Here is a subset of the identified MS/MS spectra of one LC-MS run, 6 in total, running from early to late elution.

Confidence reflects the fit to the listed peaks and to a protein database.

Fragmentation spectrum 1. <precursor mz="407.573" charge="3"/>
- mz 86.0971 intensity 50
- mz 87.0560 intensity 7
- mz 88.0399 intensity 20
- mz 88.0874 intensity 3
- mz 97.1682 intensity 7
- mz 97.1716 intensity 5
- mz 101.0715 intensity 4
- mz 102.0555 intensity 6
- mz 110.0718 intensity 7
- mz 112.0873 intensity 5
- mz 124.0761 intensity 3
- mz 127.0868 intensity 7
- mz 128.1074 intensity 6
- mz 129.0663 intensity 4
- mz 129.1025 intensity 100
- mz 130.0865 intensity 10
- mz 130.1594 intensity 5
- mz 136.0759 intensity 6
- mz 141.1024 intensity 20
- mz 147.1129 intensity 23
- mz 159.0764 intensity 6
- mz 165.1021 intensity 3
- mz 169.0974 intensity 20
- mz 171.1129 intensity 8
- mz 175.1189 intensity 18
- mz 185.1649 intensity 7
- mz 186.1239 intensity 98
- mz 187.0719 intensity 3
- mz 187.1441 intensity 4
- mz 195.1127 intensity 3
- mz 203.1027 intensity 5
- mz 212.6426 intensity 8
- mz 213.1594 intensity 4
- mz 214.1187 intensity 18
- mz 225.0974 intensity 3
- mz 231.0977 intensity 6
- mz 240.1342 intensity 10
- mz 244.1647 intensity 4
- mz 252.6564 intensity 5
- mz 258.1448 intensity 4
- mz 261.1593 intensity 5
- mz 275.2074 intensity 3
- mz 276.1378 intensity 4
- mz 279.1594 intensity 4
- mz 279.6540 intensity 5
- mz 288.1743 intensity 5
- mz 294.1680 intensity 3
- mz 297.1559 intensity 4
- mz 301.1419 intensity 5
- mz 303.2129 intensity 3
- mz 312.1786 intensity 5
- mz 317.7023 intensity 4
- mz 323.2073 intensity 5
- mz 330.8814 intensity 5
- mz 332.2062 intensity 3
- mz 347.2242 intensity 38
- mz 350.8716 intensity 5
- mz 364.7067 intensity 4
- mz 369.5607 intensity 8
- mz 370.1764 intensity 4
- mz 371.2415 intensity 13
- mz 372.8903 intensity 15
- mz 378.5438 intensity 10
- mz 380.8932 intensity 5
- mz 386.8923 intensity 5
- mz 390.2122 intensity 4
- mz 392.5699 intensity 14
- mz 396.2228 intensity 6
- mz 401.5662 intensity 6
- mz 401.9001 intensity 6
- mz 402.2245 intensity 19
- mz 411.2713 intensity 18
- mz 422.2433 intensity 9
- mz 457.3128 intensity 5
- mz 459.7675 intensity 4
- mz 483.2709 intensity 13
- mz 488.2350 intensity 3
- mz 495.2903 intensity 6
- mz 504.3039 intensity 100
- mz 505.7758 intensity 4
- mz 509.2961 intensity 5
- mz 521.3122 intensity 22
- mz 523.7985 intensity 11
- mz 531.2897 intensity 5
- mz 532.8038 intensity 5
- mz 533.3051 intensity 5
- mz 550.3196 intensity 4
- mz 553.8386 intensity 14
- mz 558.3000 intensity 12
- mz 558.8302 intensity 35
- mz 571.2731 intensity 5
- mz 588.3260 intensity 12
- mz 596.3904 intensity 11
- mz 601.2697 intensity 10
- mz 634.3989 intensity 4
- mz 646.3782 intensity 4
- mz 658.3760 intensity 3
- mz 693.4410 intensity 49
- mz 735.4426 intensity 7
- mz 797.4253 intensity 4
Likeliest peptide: NVGEKPPKPVR
ID confidence: almost certain
Also possible: -
Fragment annotation: {"504.3039": "y9(2+)", "186.1239": "y3(2+)", "693.4410": "y6", "347.2242": "y6(2+)", "214.1187": "b2", "411.2713": "y7(2+)", "175.1189": "y1", "553.8386": "y10(2+)", "371.2415": "y3", "523.7985": "b10(2+)", "596.3904": "y5", "369.5607": "y10(3+)", "87.0560": "a1", "401.9001": "precursor-NH3(3+)", "102.0555": "imm. E", "323.2073": "int(KPP)", "112.0873": "imm. R-NH3"}

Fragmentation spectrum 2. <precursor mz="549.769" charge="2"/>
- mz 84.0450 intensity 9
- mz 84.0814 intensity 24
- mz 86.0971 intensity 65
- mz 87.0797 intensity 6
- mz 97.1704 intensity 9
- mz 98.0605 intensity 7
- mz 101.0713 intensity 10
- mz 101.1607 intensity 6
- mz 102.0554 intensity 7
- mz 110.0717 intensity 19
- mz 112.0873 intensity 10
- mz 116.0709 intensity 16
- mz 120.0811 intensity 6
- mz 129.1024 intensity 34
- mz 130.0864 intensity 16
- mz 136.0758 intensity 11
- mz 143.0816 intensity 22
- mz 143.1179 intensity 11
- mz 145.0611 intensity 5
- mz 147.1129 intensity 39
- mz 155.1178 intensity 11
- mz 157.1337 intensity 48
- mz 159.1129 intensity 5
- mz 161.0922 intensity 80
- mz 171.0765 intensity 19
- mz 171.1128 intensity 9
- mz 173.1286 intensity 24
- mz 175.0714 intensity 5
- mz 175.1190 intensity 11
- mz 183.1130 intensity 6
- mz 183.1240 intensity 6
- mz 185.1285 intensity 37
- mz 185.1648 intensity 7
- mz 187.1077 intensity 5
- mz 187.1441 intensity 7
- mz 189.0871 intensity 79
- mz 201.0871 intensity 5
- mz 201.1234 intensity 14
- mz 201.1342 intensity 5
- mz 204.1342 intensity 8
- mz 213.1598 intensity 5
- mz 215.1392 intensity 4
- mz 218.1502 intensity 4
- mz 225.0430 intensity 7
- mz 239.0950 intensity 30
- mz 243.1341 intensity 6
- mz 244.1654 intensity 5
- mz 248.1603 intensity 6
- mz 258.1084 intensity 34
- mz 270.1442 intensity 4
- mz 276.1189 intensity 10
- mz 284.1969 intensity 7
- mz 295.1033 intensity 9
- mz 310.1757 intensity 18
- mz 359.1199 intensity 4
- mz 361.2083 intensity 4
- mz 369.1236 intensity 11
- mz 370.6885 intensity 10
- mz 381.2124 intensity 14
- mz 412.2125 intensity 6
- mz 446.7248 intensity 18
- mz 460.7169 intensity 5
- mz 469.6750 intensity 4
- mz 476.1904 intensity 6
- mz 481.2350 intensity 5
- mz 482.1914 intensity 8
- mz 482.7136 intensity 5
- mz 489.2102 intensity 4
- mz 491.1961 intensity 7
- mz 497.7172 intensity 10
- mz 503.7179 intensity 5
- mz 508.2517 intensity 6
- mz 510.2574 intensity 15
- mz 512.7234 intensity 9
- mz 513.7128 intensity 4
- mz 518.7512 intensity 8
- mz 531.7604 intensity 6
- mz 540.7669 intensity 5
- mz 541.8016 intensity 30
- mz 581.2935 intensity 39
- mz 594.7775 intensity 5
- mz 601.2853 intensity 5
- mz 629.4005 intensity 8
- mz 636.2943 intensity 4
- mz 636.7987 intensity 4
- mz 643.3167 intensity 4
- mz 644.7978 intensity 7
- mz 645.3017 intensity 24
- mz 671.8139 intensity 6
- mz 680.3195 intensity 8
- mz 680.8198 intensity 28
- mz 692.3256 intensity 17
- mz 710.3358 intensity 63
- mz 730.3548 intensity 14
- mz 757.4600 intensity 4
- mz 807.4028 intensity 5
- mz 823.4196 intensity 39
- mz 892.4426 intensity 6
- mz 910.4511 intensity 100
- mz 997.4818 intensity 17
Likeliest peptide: TSSLEAEAYK
ID confidence: almost certain
Also possible: -
Fragment annotation: {"910.4511": "y8", "161.0922": "a2", "189.0871": "b2", "86.0971": "imm. L/I", "710.3358": "y6", "147.1129": "y1", "823.4196": "y7", "581.2935": "y5", "129.1024": "y1-H2O", "258.1084": "b3-H2O", "84.0814": "imm. K-NH3", "173.1286": "int(SL-CO)", "171.0765": "b2-H2O", "310.1757": "y2", "446.7248": "y8-H2O(2+)", "692.3256": "y6-H2O", "997.4818": "y9", "130.0864": "y1-NH3", "510.2574": "y4", "381.2124": "y3", "201.1234": "int(SL)", "136.0758": "imm. Y", "276.1189": "b3", "84.0450": "imm. E-H2O", "102.0554": "imm. E", "183.1130": "int(SL-H2O)", "412.2125": "y7(2+)", "892.4426": "y8-H2O", "243.1341": "int(LE)", "201.0871": "int(EA)", "540.7669": "precursor-H2O(2+)", "175.0714": "int(SS)", "215.1392": "int(LE-CO)"}

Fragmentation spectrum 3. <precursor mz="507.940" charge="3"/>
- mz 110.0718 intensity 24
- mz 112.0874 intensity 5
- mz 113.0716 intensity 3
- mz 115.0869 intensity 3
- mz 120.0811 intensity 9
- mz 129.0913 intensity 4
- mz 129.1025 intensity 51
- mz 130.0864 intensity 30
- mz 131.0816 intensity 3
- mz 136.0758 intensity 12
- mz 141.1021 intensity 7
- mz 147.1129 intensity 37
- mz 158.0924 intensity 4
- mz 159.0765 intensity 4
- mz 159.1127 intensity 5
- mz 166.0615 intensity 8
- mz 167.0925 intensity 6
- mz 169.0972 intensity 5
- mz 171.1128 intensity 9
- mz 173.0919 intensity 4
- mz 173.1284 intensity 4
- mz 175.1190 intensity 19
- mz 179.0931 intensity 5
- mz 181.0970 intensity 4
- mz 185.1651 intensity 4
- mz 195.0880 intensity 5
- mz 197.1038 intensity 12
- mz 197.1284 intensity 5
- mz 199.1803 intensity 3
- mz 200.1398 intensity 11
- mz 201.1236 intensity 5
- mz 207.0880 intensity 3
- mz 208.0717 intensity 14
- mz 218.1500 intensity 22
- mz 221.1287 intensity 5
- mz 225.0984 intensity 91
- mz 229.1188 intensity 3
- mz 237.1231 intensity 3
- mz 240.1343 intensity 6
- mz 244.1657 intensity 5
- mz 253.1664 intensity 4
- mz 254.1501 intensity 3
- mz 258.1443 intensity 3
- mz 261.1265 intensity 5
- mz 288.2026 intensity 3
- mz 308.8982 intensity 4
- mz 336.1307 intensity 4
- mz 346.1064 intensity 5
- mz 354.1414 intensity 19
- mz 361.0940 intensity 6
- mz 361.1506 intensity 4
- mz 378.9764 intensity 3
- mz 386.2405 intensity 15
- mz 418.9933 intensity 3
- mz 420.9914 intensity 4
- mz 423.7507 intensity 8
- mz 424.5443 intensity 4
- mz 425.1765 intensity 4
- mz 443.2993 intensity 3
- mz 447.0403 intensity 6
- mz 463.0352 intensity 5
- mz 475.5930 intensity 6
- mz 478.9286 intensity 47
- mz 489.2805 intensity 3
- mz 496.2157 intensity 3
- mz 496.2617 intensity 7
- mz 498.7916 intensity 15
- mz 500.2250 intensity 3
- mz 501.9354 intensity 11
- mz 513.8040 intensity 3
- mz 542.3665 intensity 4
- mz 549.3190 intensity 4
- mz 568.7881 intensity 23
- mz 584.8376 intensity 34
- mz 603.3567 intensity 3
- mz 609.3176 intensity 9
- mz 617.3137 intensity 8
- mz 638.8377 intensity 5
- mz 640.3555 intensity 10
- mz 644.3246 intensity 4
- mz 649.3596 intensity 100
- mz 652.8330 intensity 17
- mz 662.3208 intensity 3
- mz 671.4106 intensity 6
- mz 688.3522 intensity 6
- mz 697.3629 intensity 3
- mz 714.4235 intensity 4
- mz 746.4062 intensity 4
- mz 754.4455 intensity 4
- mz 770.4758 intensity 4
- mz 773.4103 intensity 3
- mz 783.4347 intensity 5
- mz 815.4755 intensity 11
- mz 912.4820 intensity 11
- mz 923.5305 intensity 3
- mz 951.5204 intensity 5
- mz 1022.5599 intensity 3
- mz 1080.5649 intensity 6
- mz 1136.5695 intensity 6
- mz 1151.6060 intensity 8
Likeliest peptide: SHEAAIRLEEPAAK
ID confidence: almost certain
Also possible: -
Fragment annotation: {"649.3596": "y12(2+)", "225.0984": "b2", "129.1025": "y1-H2O", "478.9286": "y13(3+)", "147.1129": "y1", "584.8376": "y11(2+)", "130.0864": "y1-NH3", "110.0718": "imm. H", "568.7881": "b10(2+)", "218.1500": "y2", "354.1414": "b3", "652.8330": "b12(2+)", "386.2405": "y4", "197.1038": "a2", "200.1398": "y2-H2O", "501.9354": "precursor-H2O(3+)", "640.3555": "y12-H2O(2+)", "617.3137": "b11(2+)", "141.1021": "int(PA-CO)", "1136.5695": "b10", "688.3522": "b13(2+)", "240.1343": "int(PAA)", "169.0972": "int(PA)", "112.0874": "imm. R-NH3", "201.1236": "y2-NH3", "549.3190": "y10(2+)", "336.1307": "b3-H2O", "644.3246": "y6", "425.1765": "b4", "496.2157": "b5", "258.1443": "y5(2+)", "513.8040": "y9(2+)", "207.0880": "b2-H2O"}

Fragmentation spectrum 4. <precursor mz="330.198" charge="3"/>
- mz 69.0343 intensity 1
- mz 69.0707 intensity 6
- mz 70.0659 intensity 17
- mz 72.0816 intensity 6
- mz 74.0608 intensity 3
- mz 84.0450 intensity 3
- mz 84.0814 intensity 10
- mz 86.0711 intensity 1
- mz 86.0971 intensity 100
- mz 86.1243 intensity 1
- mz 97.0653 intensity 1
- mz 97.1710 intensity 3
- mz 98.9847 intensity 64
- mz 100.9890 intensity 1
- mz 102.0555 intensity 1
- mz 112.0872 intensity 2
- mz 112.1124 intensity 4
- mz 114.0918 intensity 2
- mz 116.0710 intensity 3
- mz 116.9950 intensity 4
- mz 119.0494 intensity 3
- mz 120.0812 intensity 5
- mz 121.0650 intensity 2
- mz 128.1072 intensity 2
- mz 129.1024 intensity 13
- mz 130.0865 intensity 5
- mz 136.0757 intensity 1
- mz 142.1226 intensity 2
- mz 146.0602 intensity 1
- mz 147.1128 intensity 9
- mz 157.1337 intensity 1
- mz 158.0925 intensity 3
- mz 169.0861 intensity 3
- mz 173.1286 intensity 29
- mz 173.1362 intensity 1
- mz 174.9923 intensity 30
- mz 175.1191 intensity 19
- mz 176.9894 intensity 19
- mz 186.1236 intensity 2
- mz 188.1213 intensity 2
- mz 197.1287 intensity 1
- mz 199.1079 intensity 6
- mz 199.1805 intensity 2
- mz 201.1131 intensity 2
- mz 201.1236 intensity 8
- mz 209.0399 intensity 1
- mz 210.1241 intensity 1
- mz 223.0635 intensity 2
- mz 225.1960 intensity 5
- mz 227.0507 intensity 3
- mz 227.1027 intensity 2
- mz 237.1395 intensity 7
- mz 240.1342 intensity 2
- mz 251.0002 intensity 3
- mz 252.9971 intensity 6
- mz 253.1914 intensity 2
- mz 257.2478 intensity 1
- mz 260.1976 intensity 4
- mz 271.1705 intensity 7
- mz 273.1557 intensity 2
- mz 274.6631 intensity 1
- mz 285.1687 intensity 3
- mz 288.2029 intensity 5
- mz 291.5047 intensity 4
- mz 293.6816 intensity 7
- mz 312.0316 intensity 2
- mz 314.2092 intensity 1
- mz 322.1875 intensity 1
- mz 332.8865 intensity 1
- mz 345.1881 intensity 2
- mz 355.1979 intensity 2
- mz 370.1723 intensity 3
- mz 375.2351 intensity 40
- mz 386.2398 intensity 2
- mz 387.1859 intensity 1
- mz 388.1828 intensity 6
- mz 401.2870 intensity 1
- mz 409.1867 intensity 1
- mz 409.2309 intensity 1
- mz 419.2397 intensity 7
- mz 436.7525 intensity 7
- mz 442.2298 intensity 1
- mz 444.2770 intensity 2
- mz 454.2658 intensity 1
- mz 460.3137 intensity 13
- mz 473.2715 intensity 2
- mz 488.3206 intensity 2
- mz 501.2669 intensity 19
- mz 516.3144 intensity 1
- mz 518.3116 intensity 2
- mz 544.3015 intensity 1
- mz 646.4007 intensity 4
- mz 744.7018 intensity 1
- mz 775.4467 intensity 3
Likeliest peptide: SGKDLISLR
ID confidence: almost certain
Also possible: -
Fragment annotation: {"86.0971": "imm. L/I", "375.2351": "y3", "501.2669": "b5", "175.1191": "y1", "84.0814": "imm. K-NH3", "388.1828": "b4", "288.2029": "y2", "370.1723": "b4-H2O", "158.0925": "y1-NH3", "488.3206": "y4", "188.1213": "y3(2+)", "112.0872": "imm. R-NH3", "473.2715": "a5", "273.1557": "b3", "314.2092": "int(LIS)"}

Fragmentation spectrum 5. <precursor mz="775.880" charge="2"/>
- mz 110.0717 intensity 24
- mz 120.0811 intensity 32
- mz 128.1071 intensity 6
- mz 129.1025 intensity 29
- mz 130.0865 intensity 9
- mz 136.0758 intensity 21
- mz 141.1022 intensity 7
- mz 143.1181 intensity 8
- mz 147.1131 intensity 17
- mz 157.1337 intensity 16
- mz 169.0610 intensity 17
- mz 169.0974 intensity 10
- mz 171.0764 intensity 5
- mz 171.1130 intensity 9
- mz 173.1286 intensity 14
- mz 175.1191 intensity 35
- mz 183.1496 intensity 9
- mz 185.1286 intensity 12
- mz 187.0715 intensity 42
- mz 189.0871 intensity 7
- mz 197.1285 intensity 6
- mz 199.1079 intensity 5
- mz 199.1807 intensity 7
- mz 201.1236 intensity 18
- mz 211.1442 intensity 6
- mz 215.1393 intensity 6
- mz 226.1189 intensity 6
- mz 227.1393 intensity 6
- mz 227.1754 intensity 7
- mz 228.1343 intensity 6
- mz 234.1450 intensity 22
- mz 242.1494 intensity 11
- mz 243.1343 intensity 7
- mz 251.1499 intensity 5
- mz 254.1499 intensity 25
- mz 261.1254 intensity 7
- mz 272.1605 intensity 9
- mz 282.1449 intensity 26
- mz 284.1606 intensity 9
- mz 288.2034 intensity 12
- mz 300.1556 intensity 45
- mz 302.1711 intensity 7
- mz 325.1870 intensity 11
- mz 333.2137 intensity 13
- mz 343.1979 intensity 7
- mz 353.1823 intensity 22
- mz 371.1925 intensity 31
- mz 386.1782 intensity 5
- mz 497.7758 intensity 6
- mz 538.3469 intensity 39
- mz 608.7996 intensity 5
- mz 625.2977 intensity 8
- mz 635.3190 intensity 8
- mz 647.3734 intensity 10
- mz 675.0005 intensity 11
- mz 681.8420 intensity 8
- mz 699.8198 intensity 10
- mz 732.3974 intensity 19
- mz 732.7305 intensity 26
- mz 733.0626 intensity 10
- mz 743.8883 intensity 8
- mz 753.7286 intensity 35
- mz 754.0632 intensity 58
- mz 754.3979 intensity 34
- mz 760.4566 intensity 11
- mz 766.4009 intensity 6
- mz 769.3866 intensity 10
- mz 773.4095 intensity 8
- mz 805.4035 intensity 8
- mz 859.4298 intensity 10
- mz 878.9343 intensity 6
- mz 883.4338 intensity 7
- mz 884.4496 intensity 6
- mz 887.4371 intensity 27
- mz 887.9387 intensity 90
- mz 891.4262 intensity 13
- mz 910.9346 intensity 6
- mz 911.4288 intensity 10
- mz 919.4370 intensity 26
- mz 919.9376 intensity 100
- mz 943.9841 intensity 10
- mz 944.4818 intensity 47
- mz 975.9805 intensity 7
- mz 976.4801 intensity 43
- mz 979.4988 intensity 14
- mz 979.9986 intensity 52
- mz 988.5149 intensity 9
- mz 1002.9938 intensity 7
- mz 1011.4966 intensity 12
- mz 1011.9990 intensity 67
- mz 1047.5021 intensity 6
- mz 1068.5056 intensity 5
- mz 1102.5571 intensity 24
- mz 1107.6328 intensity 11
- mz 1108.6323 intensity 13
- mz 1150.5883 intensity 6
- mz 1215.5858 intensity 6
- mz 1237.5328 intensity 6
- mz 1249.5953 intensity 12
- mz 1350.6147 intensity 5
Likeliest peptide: TSLM[Oxidation]NC[Nethylmaleimide]LSNIVSK
ID confidence: highly likely
Also possible: -
Fragment annotation: {"129.1025": "y1-H2O", "1102.5571": "y9", "234.1450": "y2", "147.1131": "y1", "333.2137": "y3", "1249.5953": "y10", "760.4566": "y7", "647.3734": "y6", "988.5149": "y8", "284.1606": "b3-H2O", "130.0865": "y1-NH3", "625.2977": "y10(2+)", "681.8420": "y11(2+)", "189.0871": "b2", "302.1711": "b3", "171.0764": "b2-H2O"}

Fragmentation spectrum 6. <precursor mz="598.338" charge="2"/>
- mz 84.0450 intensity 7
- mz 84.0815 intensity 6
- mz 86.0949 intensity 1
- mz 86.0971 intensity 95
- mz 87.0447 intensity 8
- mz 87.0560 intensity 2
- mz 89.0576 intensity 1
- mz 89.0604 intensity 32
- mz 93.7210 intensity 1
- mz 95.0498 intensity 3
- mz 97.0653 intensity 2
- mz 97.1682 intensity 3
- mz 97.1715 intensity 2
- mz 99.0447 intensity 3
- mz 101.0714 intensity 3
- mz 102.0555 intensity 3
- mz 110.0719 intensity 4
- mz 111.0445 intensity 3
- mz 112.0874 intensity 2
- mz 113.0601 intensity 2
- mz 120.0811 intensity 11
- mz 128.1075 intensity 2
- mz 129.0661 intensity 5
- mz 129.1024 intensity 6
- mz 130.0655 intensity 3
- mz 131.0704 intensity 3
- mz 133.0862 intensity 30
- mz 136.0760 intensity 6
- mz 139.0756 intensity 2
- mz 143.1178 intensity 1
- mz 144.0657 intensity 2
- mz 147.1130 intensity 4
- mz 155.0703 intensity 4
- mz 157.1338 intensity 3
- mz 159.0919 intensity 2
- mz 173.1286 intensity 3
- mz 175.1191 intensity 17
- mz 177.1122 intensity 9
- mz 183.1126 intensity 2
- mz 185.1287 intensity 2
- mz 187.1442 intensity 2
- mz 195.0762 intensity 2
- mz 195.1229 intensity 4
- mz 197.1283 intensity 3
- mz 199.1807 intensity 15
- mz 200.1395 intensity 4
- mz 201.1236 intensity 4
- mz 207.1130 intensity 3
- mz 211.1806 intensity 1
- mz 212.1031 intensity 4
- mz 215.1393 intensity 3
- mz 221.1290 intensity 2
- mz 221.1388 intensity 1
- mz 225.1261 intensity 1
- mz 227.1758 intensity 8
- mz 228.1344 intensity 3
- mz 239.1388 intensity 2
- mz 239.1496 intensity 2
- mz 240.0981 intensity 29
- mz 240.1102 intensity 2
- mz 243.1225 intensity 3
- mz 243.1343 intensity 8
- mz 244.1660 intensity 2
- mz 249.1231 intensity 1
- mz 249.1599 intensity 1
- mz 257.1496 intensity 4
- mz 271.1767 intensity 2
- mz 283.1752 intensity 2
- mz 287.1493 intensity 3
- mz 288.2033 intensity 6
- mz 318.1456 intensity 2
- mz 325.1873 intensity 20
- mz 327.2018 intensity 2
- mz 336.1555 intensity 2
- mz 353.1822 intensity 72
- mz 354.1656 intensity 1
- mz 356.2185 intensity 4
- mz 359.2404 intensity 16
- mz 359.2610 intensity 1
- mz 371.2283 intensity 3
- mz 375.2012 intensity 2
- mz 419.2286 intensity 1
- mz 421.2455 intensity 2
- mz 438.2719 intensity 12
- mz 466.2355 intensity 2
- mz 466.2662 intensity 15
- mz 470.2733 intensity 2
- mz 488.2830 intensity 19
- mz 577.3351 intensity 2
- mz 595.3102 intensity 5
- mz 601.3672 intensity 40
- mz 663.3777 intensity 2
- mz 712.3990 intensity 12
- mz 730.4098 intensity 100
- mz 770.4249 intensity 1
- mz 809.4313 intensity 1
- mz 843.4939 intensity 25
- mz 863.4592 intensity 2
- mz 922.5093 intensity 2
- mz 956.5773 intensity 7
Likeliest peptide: [Gln->pyro-Glu]-QQLIELEALR
ID confidence: almost certain
Also possible: -
Fragment annotation: {"730.4098": "y6", "86.0971": "imm. L/I", "353.1822": "b3", "601.3672": "y5", "240.0981": "b2", "843.4939": "y7", "325.1873": "a3", "488.2830": "y4", "175.1191": "y1", "359.2404": "y3", "199.1807": "int(LI-CO)", "466.2662": "b4", "438.2719": "a4", "712.3990": "y6-H2O", "243.1343": "int(IE)", "227.1758": "int(LI)", "956.5773": "y8", "84.0450": "a1", "288.2033": "y2", "595.3102": "b5", "212.1031": "a2", "356.2185": "int(LIE)", "102.0555": "imm. E", "157.1338": "int(AL-CO)", "215.1393": "int(IE-CO)", "101.0714": "imm. Q", "185.1287": "int(AL)", "112.0874": "imm. R-NH3", "271.1767": "y2-NH3", "336.1555": "b3-NH3", "470.2733": "y4-H2O"}

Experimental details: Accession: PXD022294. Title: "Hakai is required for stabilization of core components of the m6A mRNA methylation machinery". Organism of origin: Drosophila melanogaster. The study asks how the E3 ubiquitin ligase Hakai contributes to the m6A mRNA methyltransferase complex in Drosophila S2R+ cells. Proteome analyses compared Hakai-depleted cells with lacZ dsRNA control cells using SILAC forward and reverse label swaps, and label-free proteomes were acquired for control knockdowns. Experimental condition: strain: S2R+; material: cells; genotype: control knockdown (lacZ dsRNA). Digestion protease: trypsin. The spectra come from Q Exactive Plus, and fragmentation was by HCD.